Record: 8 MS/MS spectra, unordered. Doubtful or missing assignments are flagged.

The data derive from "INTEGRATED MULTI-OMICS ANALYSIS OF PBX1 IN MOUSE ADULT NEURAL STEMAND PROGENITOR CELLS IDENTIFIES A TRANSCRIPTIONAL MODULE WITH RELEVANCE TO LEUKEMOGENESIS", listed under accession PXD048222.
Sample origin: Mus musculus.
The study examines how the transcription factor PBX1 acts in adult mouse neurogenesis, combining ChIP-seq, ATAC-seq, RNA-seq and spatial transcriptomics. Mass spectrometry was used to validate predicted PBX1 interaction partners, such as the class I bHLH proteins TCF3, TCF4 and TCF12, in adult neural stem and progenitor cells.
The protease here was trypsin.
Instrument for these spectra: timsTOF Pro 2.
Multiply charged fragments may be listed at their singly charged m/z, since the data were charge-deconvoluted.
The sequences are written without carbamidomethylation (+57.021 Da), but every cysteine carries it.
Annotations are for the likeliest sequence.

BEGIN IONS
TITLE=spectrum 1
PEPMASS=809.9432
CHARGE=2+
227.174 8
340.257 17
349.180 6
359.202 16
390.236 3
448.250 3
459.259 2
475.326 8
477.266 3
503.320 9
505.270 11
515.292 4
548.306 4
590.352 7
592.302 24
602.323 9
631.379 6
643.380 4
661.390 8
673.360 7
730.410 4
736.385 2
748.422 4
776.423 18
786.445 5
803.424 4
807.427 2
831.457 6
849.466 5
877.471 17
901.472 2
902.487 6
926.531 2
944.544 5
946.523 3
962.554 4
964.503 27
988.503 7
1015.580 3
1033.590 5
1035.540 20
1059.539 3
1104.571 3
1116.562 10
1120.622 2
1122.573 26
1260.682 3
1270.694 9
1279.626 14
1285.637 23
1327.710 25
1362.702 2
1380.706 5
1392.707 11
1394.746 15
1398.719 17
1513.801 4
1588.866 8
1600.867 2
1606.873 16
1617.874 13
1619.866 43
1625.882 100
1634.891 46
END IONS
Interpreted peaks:
- 359.202: y3
- 515.292: y5
- 602.323: y6
- 673.360: y7
- 786.445: y8
- 901.472: y9
- 988.503: y10
- 1059.539: y11
- 1116.562: y12
- 1279.626: y13
- 1392.707: y14
- 227.174: b2
- 340.257: b3
- 503.320: b4
- 631.379: b6
- 946.523: b9
- 1260.682: b13
- 475.326: a4
Peptide candidates: {"LLIYGASDLASGVPSR": "75%", "another sequence or form": "25%"}

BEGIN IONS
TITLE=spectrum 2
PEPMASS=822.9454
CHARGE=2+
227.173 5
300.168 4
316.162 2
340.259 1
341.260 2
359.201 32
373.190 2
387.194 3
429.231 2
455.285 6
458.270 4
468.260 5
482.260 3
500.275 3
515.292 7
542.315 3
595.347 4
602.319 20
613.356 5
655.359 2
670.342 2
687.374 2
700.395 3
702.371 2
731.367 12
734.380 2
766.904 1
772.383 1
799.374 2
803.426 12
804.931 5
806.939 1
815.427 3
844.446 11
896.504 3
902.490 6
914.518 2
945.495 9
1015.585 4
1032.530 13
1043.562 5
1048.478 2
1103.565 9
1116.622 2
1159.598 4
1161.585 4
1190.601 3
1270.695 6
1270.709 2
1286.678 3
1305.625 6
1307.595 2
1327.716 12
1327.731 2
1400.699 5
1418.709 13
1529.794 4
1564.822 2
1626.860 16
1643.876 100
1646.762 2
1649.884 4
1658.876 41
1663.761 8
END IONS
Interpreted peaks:
- 359.201: y3
- 458.270: y4
- 515.292: y5
- 602.319: y6
- 1305.625: y13
- 1418.709: y14
- 227.173: b2
- 340.259: b3
- 1043.562: b10
- 1286.678: b13
- 1400.699: y14-18
Peptide candidates: {"LLISSTSNLNSGVPSR": "40%", "another sequence or form": "60%"}

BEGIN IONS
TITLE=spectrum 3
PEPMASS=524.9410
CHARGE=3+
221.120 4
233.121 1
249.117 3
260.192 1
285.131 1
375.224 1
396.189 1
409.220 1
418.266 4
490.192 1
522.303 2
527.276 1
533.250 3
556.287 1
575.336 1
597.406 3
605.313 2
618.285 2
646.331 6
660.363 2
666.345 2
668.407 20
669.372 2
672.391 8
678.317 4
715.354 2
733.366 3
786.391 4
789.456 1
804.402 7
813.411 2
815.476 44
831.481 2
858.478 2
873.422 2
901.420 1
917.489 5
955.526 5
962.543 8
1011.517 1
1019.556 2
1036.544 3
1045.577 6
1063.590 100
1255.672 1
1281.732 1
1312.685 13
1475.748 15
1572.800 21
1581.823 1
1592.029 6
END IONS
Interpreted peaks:
- 375.224: y3
- 575.336: y5
- 672.391: y6
- 858.478: y7
- 955.526: y8
- 1255.672: y11
- 1312.685: y12
- 1475.748: y13
- 490.192: b5
- 618.285: b6
- 901.420: b8
- 873.422: a8
- 1572.800: prec
Peptide candidates: {"PYGGDKPWPSLLDK": "99%"}
Precursor mass error: +1.8 ppm | Bond coverage: 9 of 13 | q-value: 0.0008 | Taxon: Mus musculus | Residues the ladder does not order: G4-D5, S10-L11, L12-K14

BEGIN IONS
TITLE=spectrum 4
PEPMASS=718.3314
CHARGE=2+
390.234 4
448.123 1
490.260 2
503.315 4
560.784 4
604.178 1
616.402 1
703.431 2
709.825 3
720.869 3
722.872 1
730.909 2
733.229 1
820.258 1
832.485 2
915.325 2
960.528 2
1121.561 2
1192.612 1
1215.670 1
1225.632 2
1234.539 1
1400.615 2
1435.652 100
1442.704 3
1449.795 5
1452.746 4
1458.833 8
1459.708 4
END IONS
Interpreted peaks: nothing assigned
Peptide candidates: unknown

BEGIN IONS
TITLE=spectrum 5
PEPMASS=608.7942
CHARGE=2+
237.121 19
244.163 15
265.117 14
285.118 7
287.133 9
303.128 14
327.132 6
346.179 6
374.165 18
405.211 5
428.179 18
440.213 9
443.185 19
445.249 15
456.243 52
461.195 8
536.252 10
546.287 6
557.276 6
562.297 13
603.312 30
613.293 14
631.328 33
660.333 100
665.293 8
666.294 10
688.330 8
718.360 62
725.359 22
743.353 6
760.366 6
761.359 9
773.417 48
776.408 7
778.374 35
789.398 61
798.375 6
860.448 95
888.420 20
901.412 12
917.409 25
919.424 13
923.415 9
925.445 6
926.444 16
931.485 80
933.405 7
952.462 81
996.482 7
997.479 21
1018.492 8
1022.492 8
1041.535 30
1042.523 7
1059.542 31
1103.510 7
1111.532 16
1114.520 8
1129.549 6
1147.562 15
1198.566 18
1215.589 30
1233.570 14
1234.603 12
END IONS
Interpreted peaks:
- 244.163: y2
- 456.243: y4
- 603.312: y5
- 660.333: y6
- 773.417: y7
- 860.448: y8
- 931.485: y9
- 1042.523: y10
- 1129.549: y11
- 1111.532: y11-18
- 405.211: internal SLGF
Peptide candidates: {"SSQ[Ammonia-loss]ASLGFPDPK": "30%", "another sequence or form": "70%"}

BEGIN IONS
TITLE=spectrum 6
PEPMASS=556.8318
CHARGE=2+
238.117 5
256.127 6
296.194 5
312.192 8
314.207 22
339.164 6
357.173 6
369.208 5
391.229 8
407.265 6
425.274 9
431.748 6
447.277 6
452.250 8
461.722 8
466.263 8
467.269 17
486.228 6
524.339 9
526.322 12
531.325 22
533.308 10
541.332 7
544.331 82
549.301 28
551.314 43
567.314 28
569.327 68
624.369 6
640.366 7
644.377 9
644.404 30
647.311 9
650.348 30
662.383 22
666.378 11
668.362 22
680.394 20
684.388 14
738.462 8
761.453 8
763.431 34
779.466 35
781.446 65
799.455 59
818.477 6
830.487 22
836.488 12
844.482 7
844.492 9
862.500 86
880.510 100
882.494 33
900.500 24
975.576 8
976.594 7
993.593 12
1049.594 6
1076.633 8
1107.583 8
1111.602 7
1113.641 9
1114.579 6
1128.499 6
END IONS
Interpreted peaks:
- 447.277: y4
- 799.455: y8
- 900.500: y9
- 314.207: b3
- 666.378: b7
- 779.466: b8
- 880.510: b9
- 993.593: b10
- 684.388: y7-18
- 781.446: y8-18
- 882.494: y9-18
- 296.194: b3-18
- 761.453: b8-18
- 862.500: b9-18
- 975.576: b10-18
- 238.117: internal TPG-18
- 256.127: internal TPG
- 466.263: internal PTPGL
- 567.314: internal PTPGLT
Peptide candidates: {"LVTPTPGLTLT": "90%", "LVTPTGPLTLT": "10%"}
These differ by one swap of neighbours.
Precursor mass error: +0.2 ppm | Bond coverage: 6 of 10 | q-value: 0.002 | Residues the ladder does not order: L1-V2, P4-G7

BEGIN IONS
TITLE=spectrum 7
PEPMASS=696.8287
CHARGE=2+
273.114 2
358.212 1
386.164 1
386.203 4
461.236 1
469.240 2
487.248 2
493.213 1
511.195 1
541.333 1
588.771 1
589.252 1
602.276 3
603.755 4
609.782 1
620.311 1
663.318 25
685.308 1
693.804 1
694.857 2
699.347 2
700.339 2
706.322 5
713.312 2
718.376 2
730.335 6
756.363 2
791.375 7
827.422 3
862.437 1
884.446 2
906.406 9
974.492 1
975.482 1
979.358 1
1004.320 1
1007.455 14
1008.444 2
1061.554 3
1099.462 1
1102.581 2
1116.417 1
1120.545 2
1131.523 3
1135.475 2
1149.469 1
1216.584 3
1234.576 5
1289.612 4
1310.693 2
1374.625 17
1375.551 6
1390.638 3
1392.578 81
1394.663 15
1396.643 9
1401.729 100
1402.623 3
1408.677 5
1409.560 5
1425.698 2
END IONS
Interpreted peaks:
- 663.318: y5
- 791.375: y6
- 906.406: y7
- 1007.455: y8
- 1120.545: y9
- 1234.576: y10
- 386.203: b4
- 487.248: b5
- 602.276: b6
- 730.335: b7
- 469.240: b5-18
- 713.312: b7-17
Peptide candidates: {"SANLTDQPSW[Trp->Kynurenin]NR": "85%", "another sequence or form": "15%"}
Precursor mass error: -0.1 ppm | Bond coverage: 6 of 11 | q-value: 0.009 | Taxon: Mus musculus | Residues the ladder does not order: S1-A2, P8-R12

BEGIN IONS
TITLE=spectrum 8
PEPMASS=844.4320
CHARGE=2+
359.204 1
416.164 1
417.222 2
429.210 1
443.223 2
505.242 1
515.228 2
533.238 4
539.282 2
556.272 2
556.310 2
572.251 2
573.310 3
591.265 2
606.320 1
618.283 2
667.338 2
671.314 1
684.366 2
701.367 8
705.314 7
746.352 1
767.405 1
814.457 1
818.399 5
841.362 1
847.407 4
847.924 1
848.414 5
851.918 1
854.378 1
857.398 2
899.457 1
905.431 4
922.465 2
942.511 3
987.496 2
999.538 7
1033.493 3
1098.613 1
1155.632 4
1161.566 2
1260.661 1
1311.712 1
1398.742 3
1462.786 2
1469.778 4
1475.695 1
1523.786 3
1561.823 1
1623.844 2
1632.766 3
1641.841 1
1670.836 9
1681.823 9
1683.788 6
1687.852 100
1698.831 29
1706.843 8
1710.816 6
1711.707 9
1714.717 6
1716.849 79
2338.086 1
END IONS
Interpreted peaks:
- 417.222: y3
- 701.367: y7
- 814.457: y8
- 942.511: y10
- 999.538: y11
- 1098.613: y12
- 1155.632: y13
- 1311.712: y15
- 1398.742: y16
- 1469.778: y17
- 533.238: b6
- 746.352: b9
- 987.496: b12
- 416.164: b5-18
- 515.228: b6-18
- 572.251: b7-18
- 671.314: b8-18
- 505.242: a6
- 1687.852: prec
Peptide candidates: {"SMASGVGVGAGLGGGLNQR": "90%"}
Precursor mass error: +1.4 ppm | Bond coverage: 10 of 18 | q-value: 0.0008 | Taxon: Mus musculus | Residues the ladder does not order: S1-M2, G5-V6, A10-G11, G13-L16, N17-R19